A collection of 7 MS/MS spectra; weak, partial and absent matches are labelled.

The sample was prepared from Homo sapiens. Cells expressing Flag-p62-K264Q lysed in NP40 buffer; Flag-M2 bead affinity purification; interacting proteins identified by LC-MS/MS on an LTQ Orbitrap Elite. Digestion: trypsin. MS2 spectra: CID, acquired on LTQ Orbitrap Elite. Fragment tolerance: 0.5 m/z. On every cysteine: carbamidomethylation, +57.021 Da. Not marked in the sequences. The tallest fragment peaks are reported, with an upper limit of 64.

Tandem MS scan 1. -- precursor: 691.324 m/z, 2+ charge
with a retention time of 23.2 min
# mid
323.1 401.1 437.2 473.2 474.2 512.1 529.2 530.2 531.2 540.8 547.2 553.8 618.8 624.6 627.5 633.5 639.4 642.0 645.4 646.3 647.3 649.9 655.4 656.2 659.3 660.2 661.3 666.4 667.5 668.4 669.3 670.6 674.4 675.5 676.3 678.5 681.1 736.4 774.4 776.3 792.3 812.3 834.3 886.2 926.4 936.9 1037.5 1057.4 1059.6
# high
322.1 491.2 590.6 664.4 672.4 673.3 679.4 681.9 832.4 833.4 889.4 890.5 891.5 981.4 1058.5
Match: SDVVPM[Oxidation]TAENFR (confidence 0.15); alternatively [Formyl]-SGSGTM[Oxidation]NLGGSLTR (confidence 0.10); alternatively another sequence or form (confidence 0.75)
Different peptides fit this precursor.
Peak assignments for the leading candidate:
322.1,y2
401.1,b4
491.2,y8^2
540.8,y9^2
645.4,b6
681.9,parent-H2O^2
981.4,y8

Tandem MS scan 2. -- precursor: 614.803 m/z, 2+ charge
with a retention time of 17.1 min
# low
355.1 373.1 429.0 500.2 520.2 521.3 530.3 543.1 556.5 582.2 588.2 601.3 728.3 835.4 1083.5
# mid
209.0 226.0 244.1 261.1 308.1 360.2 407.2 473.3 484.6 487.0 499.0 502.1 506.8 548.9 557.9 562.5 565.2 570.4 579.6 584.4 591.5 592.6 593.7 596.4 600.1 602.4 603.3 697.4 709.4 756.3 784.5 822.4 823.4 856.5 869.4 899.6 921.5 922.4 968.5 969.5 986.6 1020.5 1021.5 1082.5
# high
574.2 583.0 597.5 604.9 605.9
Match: [Formyl]-SQEM[Oxidation]VHLVNK (confidence 0.80); alternatively S[Formyl]QEM[Oxidation]VHLVNK (confidence 0.10); alternatively another sequence or form (confidence 0.10)
The fragments leave the site open.
Protein match: CD44 antigen (CD44, P16070)
Peak assignments for the leading candidate:
226.0,b2-H2O
261.1,y2
355.1,b3-H2O
360.2,y3
373.1,b3
473.3,y4
502.1,b4-H2O
520.2,b4
605.9,parent-H2O^2
709.4,y6
728.3,a6
756.3,b6
856.5,y7
869.4,b7
968.5,b8
969.5,b8 M+1
1082.5,b9
1083.5,b9 M+1

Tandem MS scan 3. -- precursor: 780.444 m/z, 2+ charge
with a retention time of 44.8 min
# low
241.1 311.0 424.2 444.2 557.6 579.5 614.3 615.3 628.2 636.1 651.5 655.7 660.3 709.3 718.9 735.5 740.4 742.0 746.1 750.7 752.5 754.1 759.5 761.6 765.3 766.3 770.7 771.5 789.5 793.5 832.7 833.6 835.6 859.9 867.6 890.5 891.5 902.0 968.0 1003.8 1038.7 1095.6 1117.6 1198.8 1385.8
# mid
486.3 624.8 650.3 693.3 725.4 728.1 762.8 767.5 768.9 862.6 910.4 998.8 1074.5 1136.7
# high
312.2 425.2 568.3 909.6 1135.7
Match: [Formyl]-VLALPEPSPAAPTLR (confidence 0.85); alternatively another sequence or form (confidence 0.15)
PTMs: formylation on the N-terminus
Protein match: Plectin (PLEC, Q15149)
Stretches of unproven order: V1-L2, P7-S8, P12-L14
Peak assignments:
241.1,b2
312.2,b3
425.2,b4
486.3,y4
568.3,y11^2
624.8,y12^2
628.2,y6
660.3,y13^2
725.4,y7
771.5,parent-H2O^2
835.6,b8
909.6,y9
910.4,y9 M+1
1038.7,y10
1074.5,b11
1117.6,y11-H2O
1135.7,y11
1136.7,y11 M+1
1385.8,b14

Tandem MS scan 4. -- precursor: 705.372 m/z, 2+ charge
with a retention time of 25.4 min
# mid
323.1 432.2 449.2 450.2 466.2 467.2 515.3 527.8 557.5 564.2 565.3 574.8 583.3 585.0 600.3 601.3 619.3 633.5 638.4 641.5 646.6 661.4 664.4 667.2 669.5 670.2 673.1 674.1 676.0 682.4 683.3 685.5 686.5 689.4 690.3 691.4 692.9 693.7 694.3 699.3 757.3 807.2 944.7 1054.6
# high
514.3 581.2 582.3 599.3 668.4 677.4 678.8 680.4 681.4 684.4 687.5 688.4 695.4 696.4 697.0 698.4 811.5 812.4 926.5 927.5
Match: [Formyl]-VNNKDLPSPIER (confidence 0.90)
PTMs: formylation on the N-terminus
Stretches of unproven order: V1-N2, P9-R12
Peak assignments:
466.2,b4-H2O
467.2,b4-NH3
514.3,y4
515.3,y4 M+1
527.8,y9^2
581.2,b5-H2O
582.3,b5-NH3
583.3,b5-NH3 M+1
585.0,y10^2
599.3,b5
600.3,b5 M+1
601.3,y5
694.3,b6-H2O
698.4,y6
699.3,y6 M+1
811.5,y7
812.4,y7 M+1
926.5,y8
927.5,y8 M+1
1054.6,y9

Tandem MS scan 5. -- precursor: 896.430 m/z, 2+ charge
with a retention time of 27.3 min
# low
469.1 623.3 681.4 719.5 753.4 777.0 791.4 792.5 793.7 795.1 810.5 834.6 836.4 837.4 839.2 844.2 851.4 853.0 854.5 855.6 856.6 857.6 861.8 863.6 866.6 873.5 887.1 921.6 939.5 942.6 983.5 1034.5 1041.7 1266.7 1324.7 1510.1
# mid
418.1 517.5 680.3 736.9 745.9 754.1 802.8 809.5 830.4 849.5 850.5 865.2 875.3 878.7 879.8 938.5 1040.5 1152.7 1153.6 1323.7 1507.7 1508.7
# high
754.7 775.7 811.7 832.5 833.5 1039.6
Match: VANPSGNLTET[Formyl]YVQDR (confidence 0.90)
PTMs: formylation on T11
Protein match: Filamin-A (FLNA, P21333)
Stretches of unproven order: V1-A2, P4-S5, Q14-R16
Peak assignments:
418.1,y3
517.5,y4
623.3,b7-NH3
680.3,y5
681.4,y5 M+1
753.4,b8
754.7,y13^2
791.4,y6-H2O
809.5,y6
811.7,y14^2
836.4,b9-H2O
837.4,b9-NH3
854.5,b9
938.5,y7
939.5,y7 M+1
983.5,b10
1039.6,y8
1040.5,y8 M+1
1152.7,y9
1153.6,y9 M+1
1266.7,y10
1323.7,y11
1324.7,y11 M+1
1507.7,y13
1508.7,y13 M+1

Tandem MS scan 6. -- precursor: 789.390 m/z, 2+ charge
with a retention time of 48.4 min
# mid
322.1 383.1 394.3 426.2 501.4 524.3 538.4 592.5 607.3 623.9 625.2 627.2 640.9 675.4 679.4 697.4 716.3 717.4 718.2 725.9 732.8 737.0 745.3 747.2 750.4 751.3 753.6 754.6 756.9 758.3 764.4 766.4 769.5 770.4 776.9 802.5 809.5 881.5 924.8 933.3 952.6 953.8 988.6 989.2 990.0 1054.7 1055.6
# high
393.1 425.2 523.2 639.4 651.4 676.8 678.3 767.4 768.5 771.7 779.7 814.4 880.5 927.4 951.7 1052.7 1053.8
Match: [Formyl]-FAEFQYLQPGPPR (confidence 0.80); alternatively another sequence or form (confidence 0.20)
Peak assignments:
426.2,y4
523.2,b4 or y5
651.4,y6 or b5
764.4,y7
814.4,b6
927.4,y8 or b7
1055.6,y9

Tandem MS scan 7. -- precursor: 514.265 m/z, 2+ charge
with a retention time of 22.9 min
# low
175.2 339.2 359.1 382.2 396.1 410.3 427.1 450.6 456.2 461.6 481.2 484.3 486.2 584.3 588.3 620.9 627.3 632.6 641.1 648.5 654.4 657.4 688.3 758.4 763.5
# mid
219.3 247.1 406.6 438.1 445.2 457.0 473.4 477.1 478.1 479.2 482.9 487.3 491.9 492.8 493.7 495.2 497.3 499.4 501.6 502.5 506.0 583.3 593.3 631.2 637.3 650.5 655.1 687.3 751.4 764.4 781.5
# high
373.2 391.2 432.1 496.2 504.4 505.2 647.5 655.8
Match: [Formyl]-M[Oxidation]APTPIPTR (confidence 0.85); alternatively another sequence or form (confidence 0.15)
PTMs: formylation on the N-terminus and oxidation on M1
Protein match: Drebrin (DBN1, Q16643)
Stretches of unproven order: M1-A2, P3-T4, P7-T8
Peak assignments:
175.2,y1
247.1,b2
373.2,y3
391.2,y7^2
445.2,b4
486.2,y4
505.2,parent-H2O^2
583.3,y5
584.3,y5 M+1
637.3,b6-H2O
655.1,b6
763.5,y7-H2O
764.4,y7-NH3
781.5,y7